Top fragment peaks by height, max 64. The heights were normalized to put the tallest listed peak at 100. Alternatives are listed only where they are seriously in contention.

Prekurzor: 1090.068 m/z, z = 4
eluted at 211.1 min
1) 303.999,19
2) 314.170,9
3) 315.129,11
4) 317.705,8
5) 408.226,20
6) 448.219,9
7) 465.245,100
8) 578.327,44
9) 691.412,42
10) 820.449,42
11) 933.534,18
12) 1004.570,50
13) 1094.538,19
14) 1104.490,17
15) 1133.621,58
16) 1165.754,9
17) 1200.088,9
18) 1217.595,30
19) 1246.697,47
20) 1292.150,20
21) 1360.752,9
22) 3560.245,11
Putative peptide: KDVLQEMEMLNAFSTTIHVPNIATGEQLLEALELLGNFK
Est. probability: 90%
Lower-ranked matches: none
Chemical formula: C194H314N48O61S2
Theoretical neutral mass: 4356.2385 Da
Cleavages seen: 14 of 38
From protein: Vesicle-fusing ATPase (NSF, A0ABI7Y1H0)
Residues whose order the peaks leave open: K1-M9, N11-V19, P20-N21, I22-A23, T24-L28, N37-K39
Peak identities: y3 408.23, y4 465.25, y5 578.33, y6 691.41, y7 820.45, y8 933.53, y9 1004.57, y10 1133.62, y11 1246.70, b9 1104.49, b10 1217.60, b19^2 1094.54, b21^2 1200.09, b23^2 1292.15, y4-NH3 448.22, int. LEA 314.17, int. GEQ 315.13

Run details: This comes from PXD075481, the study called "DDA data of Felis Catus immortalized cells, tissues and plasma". Species sampled: Felis catus. Recorded for this sample: material: brain tissue; health: healthy. Protease used: trypsin. Note that the data were acquired on Q Exactive HF with HCD fragmentation.